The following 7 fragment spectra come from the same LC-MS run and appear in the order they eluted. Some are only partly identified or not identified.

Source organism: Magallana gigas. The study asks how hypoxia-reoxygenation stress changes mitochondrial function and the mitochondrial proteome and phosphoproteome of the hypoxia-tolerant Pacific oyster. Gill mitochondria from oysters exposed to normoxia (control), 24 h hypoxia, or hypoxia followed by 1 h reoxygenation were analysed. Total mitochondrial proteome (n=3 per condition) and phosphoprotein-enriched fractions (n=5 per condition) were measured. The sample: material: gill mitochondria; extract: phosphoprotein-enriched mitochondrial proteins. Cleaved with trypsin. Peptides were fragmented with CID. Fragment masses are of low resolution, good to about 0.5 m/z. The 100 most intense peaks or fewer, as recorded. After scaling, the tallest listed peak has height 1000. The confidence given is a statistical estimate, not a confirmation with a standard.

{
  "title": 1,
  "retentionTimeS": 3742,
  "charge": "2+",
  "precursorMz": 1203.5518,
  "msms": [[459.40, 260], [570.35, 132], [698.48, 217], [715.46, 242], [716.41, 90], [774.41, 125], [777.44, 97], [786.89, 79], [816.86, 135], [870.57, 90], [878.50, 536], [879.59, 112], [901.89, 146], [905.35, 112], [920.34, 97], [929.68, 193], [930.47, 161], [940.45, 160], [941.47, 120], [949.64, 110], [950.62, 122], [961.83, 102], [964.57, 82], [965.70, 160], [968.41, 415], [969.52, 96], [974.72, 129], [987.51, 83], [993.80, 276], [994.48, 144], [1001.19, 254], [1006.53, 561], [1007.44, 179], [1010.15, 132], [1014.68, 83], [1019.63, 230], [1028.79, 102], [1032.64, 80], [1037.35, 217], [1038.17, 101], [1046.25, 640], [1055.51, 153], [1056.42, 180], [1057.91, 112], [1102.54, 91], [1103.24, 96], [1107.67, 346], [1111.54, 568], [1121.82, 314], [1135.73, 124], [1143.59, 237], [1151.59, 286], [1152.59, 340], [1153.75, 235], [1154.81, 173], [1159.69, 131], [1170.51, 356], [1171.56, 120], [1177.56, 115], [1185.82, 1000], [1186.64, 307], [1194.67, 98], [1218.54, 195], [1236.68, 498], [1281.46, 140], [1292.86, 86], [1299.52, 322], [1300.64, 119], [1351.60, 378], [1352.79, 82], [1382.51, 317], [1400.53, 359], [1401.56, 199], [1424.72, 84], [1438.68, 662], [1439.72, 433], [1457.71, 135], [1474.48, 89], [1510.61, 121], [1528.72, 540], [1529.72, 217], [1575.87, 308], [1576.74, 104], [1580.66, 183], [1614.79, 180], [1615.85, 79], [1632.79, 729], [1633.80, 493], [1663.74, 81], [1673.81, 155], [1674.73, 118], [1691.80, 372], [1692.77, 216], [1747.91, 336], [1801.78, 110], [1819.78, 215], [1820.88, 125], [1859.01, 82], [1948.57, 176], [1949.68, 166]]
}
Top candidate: ALMSQQN(+0.98)GHSDETGAYQQALQK (98%)
PTMs: deamidation on N7; Calculated monoisotopic mass: 2405.0918 Da; Mass error: -1.1 ppm; Explained intensity: 63%; Cleavages seen: 16 of 21; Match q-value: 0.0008; Species: Magallana gigas
Peaks accounted for: 1632.79 y15, 1438.68 y13, 1046.25 y19++, 1111.54 y20++, 1006.53 y9, 1528.72 b15, 878.50 y7, 1236.68 y11, 1633.80 y15 M+1, 1439.72 y13 M+1, 968.41 b9, 1351.60 y12, 1691.80 b16, 1400.53 b13, 1170.51 b11, 1107.67 y10, 1152.59 b11-H2O, 1747.91 y16, 1299.52 b12, 1575.87 y14, 459.40 y4, 715.46 y6, 1153.75 b11-H2O M+1, 1529.72 b15 M+1, 1692.77 b16 M+1, 1819.78 b17, 1401.56 b13 M+1, 1614.79 y15-H2O, 1007.44 y9 M+1, 940.45 a9, 1673.81 b16-H2O, 1055.51 b10, 1281.46 b12-H2O, 816.86 y15++, 1457.71 b14, 1010.15 b19++, 570.35 y5-NH3, 774.41 b7, 1820.88 b17 M+1, 1510.61 b15-H2O, 1171.56 b11 M+1, 1300.64 b12 M+1, 879.59 y7 M+1, 1801.78 b17-H2O, 949.64 y8, 1576.74 y14 M+1, 1194.67 precursor-H2O++, 969.52 b9 M+1, 716.41 y6 M+1, 1352.79 y12 M+1, 1663.74 a16

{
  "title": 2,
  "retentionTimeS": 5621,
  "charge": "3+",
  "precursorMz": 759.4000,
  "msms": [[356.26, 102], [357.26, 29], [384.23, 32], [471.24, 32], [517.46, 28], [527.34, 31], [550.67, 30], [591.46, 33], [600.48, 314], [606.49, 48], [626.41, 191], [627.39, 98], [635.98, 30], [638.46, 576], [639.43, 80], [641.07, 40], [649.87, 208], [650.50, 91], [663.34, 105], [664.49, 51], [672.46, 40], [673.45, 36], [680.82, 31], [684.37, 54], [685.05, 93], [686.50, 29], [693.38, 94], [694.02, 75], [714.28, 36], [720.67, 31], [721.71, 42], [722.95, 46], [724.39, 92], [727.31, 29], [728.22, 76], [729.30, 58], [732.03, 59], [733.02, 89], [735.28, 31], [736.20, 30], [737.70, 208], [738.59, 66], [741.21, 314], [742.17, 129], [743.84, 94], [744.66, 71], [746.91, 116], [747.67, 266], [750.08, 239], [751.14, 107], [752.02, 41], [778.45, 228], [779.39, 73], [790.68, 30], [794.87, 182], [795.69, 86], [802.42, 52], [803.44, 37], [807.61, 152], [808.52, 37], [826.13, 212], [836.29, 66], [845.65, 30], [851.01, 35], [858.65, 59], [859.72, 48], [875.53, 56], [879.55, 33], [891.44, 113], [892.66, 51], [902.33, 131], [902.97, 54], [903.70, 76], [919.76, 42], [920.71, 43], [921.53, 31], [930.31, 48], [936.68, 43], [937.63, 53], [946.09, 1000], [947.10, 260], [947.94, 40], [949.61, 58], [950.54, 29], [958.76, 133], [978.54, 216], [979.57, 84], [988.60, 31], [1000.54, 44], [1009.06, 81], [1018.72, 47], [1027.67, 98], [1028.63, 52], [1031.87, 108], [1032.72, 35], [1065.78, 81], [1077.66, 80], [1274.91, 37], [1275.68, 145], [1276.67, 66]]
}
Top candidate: RN(+0.98)GVVVPNSQFVSIDGSTGTLK (99%)
PTMs: deamidation on N2; Calculated monoisotopic mass: 2275.1808 Da; Mass error: -1.2 ppm; Explained intensity: 33%; Cleavages seen: 11 of 21
Peaks accounted for: 600.48 b11++, 741.21 b14-H2O++, 750.08 b14++, 778.45 y8, 978.54 y10, 826.13 y16++, 649.87 b12++, 626.41 b6, 807.61 b15++, 958.76 b19++, 891.44 y9, 663.34 y7, 627.39 b6 M+1, 693.38 b13++, 979.57 y10 M+1, 1009.06 b20++, 1065.78 b21++, 1077.66 y11, 779.39 y8 M+1, 875.53 y17++, 664.49 y7 M+1, 879.55 b17++, 527.34 b5

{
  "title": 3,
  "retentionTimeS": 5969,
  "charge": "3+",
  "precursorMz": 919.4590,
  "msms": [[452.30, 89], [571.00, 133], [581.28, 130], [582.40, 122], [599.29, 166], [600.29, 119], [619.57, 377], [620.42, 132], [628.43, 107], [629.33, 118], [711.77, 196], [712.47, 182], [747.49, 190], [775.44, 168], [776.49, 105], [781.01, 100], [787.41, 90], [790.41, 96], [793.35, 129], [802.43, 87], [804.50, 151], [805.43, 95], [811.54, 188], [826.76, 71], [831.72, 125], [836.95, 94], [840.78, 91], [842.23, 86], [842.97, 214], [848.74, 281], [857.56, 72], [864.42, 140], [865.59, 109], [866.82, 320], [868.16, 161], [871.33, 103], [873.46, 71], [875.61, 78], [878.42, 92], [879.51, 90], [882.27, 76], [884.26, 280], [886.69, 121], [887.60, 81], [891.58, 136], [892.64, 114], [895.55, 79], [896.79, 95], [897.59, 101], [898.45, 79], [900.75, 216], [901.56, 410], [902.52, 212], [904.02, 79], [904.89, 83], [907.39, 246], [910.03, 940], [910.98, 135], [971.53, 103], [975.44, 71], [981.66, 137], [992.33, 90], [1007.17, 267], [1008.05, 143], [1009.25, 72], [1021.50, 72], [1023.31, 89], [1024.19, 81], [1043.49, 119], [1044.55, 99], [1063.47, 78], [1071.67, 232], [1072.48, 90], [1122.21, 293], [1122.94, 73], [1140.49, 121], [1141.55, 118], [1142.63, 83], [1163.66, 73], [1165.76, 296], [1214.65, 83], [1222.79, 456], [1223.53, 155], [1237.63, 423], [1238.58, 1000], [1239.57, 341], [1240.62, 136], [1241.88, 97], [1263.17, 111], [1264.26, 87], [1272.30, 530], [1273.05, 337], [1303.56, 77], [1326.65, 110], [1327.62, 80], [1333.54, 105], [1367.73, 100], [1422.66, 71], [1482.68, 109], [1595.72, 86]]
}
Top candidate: LVVNSTEYDIKAPEGFQATTSEDLK selected as M+1 (98%)
PTMs: none; Calculated monoisotopic mass: 2754.3600 Da; Explained intensity: 22%; Cleavages seen: 13 of 24; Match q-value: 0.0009
Peaks accounted for: 1272.30 y23++, 1222.79 y22++, 1165.76 y21++, 1122.21 y20++, 1007.17 y18++, 1071.67 y19++, 711.77 y13++, 747.49 y14++, 811.54 y15++, 868.16 y16++, 864.42 y8, 793.35 y7, 992.33 y9, 882.27 b16++, 1021.50 b9, 1422.66 y13, 975.44 y9-NH3, 873.46 b16-H2O++

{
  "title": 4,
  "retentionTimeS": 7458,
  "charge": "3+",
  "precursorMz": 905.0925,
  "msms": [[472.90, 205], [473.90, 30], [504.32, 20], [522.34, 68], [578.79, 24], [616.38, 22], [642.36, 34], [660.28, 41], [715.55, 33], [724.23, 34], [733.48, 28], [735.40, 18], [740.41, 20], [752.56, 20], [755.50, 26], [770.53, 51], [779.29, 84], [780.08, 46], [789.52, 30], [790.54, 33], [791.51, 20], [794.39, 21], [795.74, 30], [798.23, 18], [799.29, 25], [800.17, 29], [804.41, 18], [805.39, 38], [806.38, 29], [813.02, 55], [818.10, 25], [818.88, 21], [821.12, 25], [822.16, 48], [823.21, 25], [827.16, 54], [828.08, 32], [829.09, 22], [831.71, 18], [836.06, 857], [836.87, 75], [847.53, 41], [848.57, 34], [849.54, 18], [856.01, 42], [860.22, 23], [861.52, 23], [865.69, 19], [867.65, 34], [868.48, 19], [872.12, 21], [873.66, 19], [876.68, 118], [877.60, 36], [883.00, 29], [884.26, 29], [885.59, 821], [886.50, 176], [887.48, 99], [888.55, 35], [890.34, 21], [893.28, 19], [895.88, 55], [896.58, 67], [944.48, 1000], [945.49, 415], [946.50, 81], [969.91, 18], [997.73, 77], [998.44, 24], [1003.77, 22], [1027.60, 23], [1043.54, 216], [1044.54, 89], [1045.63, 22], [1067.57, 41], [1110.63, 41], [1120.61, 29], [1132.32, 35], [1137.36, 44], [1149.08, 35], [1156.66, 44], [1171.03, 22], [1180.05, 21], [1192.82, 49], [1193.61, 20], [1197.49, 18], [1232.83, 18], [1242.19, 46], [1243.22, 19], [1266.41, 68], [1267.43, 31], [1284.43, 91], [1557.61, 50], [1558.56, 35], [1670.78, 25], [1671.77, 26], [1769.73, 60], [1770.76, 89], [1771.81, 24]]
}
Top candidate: ENTEGEYSNLEYQIVPGC(+71.04)IENLK (85%)
PTMs: propionamide on C18; Calculated monoisotopic mass: 2712.2589 Da; Mass error: -1.2 ppm; Explained intensity: 61%; Cleavages seen: 9 of 22; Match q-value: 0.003
Peaks accounted for: 944.48 y8, 836.06 b14++, 885.59 b15++, 945.49 y8 M+1, 1043.54 y9, 472.90 y8++, 876.68 b15-H2O++, 1044.54 y9 M+1, 779.29 b13++, 1266.41 b11, 1769.73 b15, 1557.61 b13, 1156.66 y10, 1137.36 b10, 847.53 y7, 660.28 b6, 1558.56 b13 M+1, 1267.43 b11 M+1, 1120.61 y19++, 1671.77 b14 M+1, 1670.78 b14, 1027.60 y17++, 616.38 y5

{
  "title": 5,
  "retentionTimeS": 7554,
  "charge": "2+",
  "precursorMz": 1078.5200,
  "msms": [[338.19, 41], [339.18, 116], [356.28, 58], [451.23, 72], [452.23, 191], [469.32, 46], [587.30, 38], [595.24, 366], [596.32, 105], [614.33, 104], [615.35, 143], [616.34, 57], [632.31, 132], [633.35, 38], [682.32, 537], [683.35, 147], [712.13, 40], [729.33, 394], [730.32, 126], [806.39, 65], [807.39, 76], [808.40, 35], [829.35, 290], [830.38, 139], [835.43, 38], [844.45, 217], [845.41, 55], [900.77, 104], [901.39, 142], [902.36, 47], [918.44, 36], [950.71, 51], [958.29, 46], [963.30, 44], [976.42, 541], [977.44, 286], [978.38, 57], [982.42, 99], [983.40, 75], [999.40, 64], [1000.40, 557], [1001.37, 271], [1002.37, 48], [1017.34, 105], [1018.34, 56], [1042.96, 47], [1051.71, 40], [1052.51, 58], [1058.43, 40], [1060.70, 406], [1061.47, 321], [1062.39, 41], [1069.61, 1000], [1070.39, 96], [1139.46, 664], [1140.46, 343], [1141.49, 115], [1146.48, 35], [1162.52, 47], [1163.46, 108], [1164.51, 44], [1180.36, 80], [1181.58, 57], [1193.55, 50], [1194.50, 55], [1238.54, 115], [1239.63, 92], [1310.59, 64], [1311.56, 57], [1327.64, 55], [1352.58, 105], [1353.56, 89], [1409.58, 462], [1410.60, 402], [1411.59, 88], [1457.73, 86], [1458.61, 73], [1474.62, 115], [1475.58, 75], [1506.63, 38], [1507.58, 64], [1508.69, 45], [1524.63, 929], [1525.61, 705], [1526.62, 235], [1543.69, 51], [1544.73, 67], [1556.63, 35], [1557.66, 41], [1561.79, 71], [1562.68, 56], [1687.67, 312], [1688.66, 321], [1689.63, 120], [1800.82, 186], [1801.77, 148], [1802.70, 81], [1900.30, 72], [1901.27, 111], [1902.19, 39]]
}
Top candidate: QQVLYN(+0.98)GNVYFFSPYSTK (95%)
PTMs: deamidation on N6; Calculated monoisotopic mass: 2155.0262 Da; Mass error: -0.4 ppm; Explained intensity: 79%; Cleavages seen: 11 of 17; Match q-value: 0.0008
Peaks accounted for: 1069.61 precursor-H2O++, 1524.63 y13, 1525.61 y13 M+1, 1139.46 y9, 1000.40 b9-NH3, 976.42 y8, 682.32 y6, 1409.58 y12, 1410.60 y12 M+1, 729.33 b6-H2O, 595.24 y5, 1140.46 y9 M+1, 1688.66 y14 M+1, 1687.67 y14, 829.35 y7, 977.44 y8 M+1, 1001.37 b9-NH3 M+1, 844.45 y14++, 452.23 b4-NH3, 1800.82 y15, 1801.77 y15 M+1, 683.35 y6 M+1, 615.35 b5-NH3, 901.39 b8-NH3, 830.38 y7 M+1, 632.31 b5, 339.18 b3-NH3, 1474.62 b12, 1238.54 y10, 1163.46 b10-NH3, 596.32 y5 M+1, 1017.34 b9, 1352.58 y11, 900.77 y15++, 614.33 b5-H2O, 1239.63 y10 M+1, 1353.56 y11 M+1, 1180.36 b10, 1475.58 b12 M+1, 451.23 b4-H2O, 1561.79 b13, 1544.73 b13-NH3, 1507.58 y13-NH3, 999.40 b9-H2O, 1310.59 b11-NH3, 356.28 b3, 616.34 b5-NH3 M+1, 1311.56 b11-NH3 M+1, 1018.34 b9 M+1, 1562.68 b13 M+1, 1327.64 b11, 1543.69 b13-H2O, 902.36 b8-NH3 M+1, 1162.52 b10-H2O, 469.32 b4, 1508.69 y13-NH3 M+1, 1164.51 b10-NH3 M+1, 338.19 b3-H2O, 633.35 b5 M+1, 1506.63 y13-H2O, 918.44 b8

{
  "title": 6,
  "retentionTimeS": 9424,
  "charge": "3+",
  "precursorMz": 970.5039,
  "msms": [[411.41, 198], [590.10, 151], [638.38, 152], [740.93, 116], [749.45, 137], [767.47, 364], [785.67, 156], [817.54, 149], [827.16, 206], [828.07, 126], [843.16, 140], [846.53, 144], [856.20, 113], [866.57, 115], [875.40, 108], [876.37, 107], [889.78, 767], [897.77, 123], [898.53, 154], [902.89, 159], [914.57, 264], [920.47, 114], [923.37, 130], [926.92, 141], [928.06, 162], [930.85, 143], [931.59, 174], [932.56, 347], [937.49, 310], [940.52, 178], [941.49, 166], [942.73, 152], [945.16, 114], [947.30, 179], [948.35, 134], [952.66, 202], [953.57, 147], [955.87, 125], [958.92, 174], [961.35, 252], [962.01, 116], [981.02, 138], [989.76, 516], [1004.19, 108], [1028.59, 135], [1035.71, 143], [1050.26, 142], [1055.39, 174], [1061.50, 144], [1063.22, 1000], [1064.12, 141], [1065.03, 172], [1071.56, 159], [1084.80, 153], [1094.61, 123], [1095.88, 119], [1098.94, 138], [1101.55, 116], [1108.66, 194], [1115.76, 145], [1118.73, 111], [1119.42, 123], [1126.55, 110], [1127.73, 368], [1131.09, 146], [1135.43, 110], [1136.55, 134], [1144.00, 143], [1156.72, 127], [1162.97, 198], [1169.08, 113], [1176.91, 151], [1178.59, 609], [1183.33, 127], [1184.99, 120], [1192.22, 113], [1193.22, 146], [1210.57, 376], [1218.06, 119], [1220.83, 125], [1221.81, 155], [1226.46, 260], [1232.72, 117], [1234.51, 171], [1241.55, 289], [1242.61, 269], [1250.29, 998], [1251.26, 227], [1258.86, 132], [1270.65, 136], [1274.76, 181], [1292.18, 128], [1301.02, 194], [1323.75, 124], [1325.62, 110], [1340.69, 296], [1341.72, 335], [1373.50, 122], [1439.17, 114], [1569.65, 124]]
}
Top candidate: AVSLALTEFPILNSIVDANC(+71.04)ENITYK (75%)
Peaks accounted for: 1063.22 y18++, 1250.29 b23++, 989.76 y17++, 1127.73 y19++, 767.47 y6, 932.56 b9, 1340.69 y11, 1241.55 y10, 1242.61 y10 M+1, 914.57 b9-H2O, 411.41 y3, 1301.02 b24++, 928.06 b18++, 785.67 b15++, 638.38 y5, 749.45 y6-H2O, 1136.55 b21++, 1126.55 y9

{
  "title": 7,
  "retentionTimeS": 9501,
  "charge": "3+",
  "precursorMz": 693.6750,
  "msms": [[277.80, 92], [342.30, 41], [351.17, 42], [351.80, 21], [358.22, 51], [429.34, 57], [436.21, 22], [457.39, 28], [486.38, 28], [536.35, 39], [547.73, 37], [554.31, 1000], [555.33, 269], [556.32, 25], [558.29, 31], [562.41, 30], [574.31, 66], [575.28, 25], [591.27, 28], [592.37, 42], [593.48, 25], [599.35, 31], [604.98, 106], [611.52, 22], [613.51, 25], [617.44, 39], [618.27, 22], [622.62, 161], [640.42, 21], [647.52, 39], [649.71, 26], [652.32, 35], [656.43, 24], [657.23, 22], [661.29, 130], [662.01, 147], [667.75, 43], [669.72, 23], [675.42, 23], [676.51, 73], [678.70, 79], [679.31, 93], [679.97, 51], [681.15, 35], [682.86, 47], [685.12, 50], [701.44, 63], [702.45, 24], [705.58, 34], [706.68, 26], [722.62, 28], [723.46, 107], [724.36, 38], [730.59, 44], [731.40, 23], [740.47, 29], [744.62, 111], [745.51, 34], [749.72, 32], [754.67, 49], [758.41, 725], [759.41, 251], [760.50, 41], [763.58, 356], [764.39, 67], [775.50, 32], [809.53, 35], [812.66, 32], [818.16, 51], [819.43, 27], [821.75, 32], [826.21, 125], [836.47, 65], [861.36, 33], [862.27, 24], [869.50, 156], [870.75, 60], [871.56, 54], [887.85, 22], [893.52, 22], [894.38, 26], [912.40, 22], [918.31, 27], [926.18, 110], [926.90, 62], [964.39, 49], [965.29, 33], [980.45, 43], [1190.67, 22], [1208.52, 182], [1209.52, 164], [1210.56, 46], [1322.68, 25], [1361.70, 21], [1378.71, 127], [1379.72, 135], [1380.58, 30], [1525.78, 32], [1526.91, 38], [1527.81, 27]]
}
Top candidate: DLLSYMLQDELGFPVTTH (99%)
PTMs: none; Calculated monoisotopic mass: 2078.0030 Da; Mass error: +0.1 ppm; Explained intensity: 67%; Cleavages seen: 13 of 17; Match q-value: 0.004
Peaks accounted for: 554.31 y5, 758.41 y7, 763.58 b13++, 555.33 y5 M+1, 759.41 y7 M+1, 1208.52 b10, 1209.52 b10 M+1, 622.62 y11++, 869.50 y15++, 1379.72 b12 M+1, 661.29 b11++, 1378.71 b12, 826.21 y14++, 744.62 y13++, 926.18 y16++, 723.46 b6, 604.98 b10++, 679.31 y12++, 277.80 y5++, 574.31 b5-H2O, 836.47 b7, 701.44 y6, 429.34 b4, 358.22 y3, 592.37 b5, 342.30 b3, 536.35 y5-H2O, 724.36 b6 M+1, 1525.78 b13, 558.29 y10++, 457.39 y4, 575.28 b5-H2O M+1, 702.45 y6 M+1